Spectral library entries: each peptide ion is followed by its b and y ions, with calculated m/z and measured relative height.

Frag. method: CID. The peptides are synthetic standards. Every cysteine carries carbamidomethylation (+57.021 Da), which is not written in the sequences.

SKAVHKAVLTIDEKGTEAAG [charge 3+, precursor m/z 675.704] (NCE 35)
216.134 = 4% "b2"
218.114 = 1% "y3"
287.171 = 1% "b3"
317.164 = 1% "y7^2+"
326.200 = 2% "b6^2+"
347.156 = 2% "y4"
361.719 = 2% "b7^2+"
386.240 = 4% "b4"
411.253 = 10% "b8^2+"
439.199 = 2% "y9^2+"
448.204 = 2% "y5"
467.795 = 41% "b9^2+"
505.225 = 5% "y6"
518.319 = 36% "b10^2+"
523.299 = 9% "b5"
546.264 = 2% "y11^2+"
574.861 = 48% "b11^2+"
602.806 = 6% "y12^2+"
632.375 = 50% "b12^2+"
633.320 = 11% "y7"
652.341 = 17% "y13^2+"
696.896 = 16% "b13^2+"
722.431 = 4% "b7"
751.907 = 11% "y15^2+"
760.943 = 18% "b14^2+"
762.363 = 18% "y8"
789.454 = 5% "b15^2+"
820.436 = 14% "y16^2+"
821.499 = 12% "b8"
839.978 = 19% "b16^2+"
877.390 = 43% "y9"
904.499 = 37% "b17^2+"
905.489 = 62% "y18^2+"
934.583 = 7% "b9"
940.018 = 100% "b18^2+"
969.536 = 1% "y19^2+"
975.536 = 4% "b19^2+"
990.474 = 16% "y10"
1035.631 = 2% "b10"
1091.521 = 13% "y11"
1148.715 = 2% "b11"
1204.606 = 4% "y12"
1263.742 = 1% "b12"
1303.674 = 1% "y13"
1374.711 = 1% "y14"

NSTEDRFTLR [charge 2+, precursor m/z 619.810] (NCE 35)
175.119 = 3% "y1"
202.082 = 2% "b2"
288.203 = 4% "y2"
303.130 = 1% "b3"
346.714 = 100% "y5^2+"
352.154 = 1% "b6^2+"
389.251 = 7% "y3"
404.227 = 29% "y6^2+"
432.173 = 1% "b4"
468.749 = 2% "y7^2+"
476.212 = 1% "b8^2+"
519.272 = 9% "y8^2+"
532.754 = 1% "b9^2+"
536.319 = 22% "y4"
547.199 = 6% "b5"
562.788 = 8% "y9^2+"
692.420 = 14% "y5"
703.301 = 6% "b6"
807.447 = 2% "y6"
850.369 = 3% "b7"
936.490 = 1% "y7"
951.417 = 6% "b8"
1037.537 = 3% "y8"
1064.501 = 24% "b9"

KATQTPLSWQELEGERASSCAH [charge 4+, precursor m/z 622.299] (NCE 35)
194.076 = 1% "y3^2+"
200.139 = 1% "b2"
215.126 = 1% "b4^2+"
227.114 = 1% "y2"
237.592 = 1% "y4^2+"
265.650 = 1% "b5^2+"
281.108 = 1% "y5^2+"
301.187 = 1% "b3"
314.177 = 2% "b6^2+"
325.475 = 1% "y9^3+"
368.489 = 1% "y10^3+"
370.719 = 2% "b7^2+"
387.145 = 1% "y3"
394.677 = 5% "y7^2+"
406.184 = 2% "y11^3+"
414.235 = 4% "b8^2+"
429.246 = 4% "b4"
449.198 = 2% "y12^3+"
459.198 = 5% "y8^2+"
474.177 = 3% "y4"
487.709 = 39% "y9^2+"
507.274 = 5% "b9^2+"
530.293 = 13% "b5"
552.230 = 38% "y10^2+"
553.911 = 21% "y14^3+"
561.209 = 5% "y5"
571.304 = 19% "b10^2+"
608.772 = 32% "y11^2+"
620.616 = 1% "y16^3+"
627.346 = 6% "b6"
632.246 = 3% "y6"
635.825 = 18% "b11^2+"
642.662 = 4% "b17^3+"
652.967 = 22% "y17^3+"
671.673 = 1% "b18^3+"
673.294 = 100% "y12^2+"
686.650 = 9% "y18^3+"
692.367 = 11% "b12^2+"
700.683 = 3% "b19^3+"
729.336 = 10% "y19^3+"
737.323 = 67% "y13^2+"
740.430 = 17% "b7"
754.027 = 2% "b20^3+"
756.888 = 18% "b13^2+"
777.706 = 4% "b21^3+"
785.399 = 4% "b14^2+"
786.698 = 4% "y21^3+"
788.347 = 1% "y7"
827.462 = 19% "b8"
830.363 = 18% "y14^2+"
849.920 = 2% "b15^2+"
873.879 = 25% "y15^2+"
917.389 = 1% "y8"
927.971 = 1% "b16^2+"
930.421 = 2% "y16^2+"
963.489 = 1% "b17^2+"
974.411 = 1% "y9"
978.947 = 3% "y17^2+"
1013.541 = 6% "b9"
1050.521 = 1% "b19^2+"
1103.453 = 1% "y10"
1130.537 = 1% "b20^2+"
1141.600 = 1% "b10"
1179.543 = 1% "y21^2+"
1216.537 = 1% "y11"
1270.643 = 1% "b11"
1383.727 = 1% "b12"
1473.639 = 1% "y13"

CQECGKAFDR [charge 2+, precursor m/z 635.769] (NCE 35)
289.096 = 40% "b2"
290.146 = 17% "y2"
347.188 = 16% "y6^2+"
382.147 = 5% "b6^2+"
418.139 = 46% "b3"
427.203 = 12% "y7^2+"
437.214 = 44% "y3"
491.199 = 28% "b8^2+"
491.724 = 28% "y8^2+"
508.251 = 83% "y4"
548.713 = 19% "b9^2+"
555.753 = 43% "y9^2+"
578.170 = 40% "b4"
693.368 = 62% "y6"
763.286 = 17% "b6"
834.323 = 22% "b7"
853.398 = 86% "y7"
981.392 = 10% "b8"
982.441 = 100% "y8"
1096.419 = 73% "b9"

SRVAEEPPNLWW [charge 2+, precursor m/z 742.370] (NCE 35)
244.140 = 1% "b2"
343.209 = 1% "b3"
385.196 = 1% "b7^2+"
391.176 = 18% "y2"
414.246 = 5% "b4"
490.743 = 1% "b9^2+"
504.261 = 3% "y3"
543.289 = 15% "b5"
547.285 = 18% "b10^2+"
618.303 = 7% "y4"
640.325 = 86% "b11^2+"
672.331 = 100% "b6"
715.356 = 7% "y5"
769.384 = 5% "b7"
812.409 = 84% "y6"
866.437 = 1% "b8"
941.452 = 10% "y7"
980.480 = 9% "b9"
1070.494 = 3% "y8"
1093.564 = 62% "b10"
1141.531 = 1% "y9"
1240.600 = 3% "y10"
1279.643 = 15% "b11"

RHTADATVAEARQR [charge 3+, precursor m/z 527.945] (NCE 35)
152.092 = 1% "y2^2+"
175.119 = 4% "y1"
198.111 = 1% "b3^2+"
230.143 = 1% "y3^2+"
233.630 = 1% "b4^2+"
265.662 = 33% "y4^2+"
291.143 = 4% "b5^2+"
294.167 = 1% "b2"
303.178 = 6% "y2"
326.662 = 4% "b6^2+"
330.183 = 1% "y5^2+"
365.701 = 3% "y6^2+"
377.186 = 6% "b7^2+"
395.215 = 1% "b3"
415.236 = 3% "y7^2+"
426.720 = 2% "b8^2+"
459.279 = 1% "y3"
462.238 = 3% "b9^2+"
466.252 = 4% "b4"
501.278 = 82% "y9^2+"
530.316 = 1% "y4"
558.791 = 3% "y10^2+"
562.278 = 1% "b11^2+"
581.279 = 34% "b5"
594.310 = 5% "y11^2+"
640.329 = 14% "b12^2+"
644.834 = 14% "y12^2+"
652.316 = 5% "b6"
659.358 = 3% "y5"
704.358 = 24% "b13^2+"
713.363 = 100% "y13^2+"
730.395 = 4% "y6"
753.364 = 9% "b7"
829.464 = 1% "y7"
852.432 = 4% "b8"
923.469 = 2% "b9"
930.512 = 1% "y8"
1001.549 = 2% "y9"
1052.512 = 9% "b10"
1116.576 = 1% "y10"
1123.549 = 1% "b11"
1187.613 = 1% "y11"
1288.660 = 1% "y12"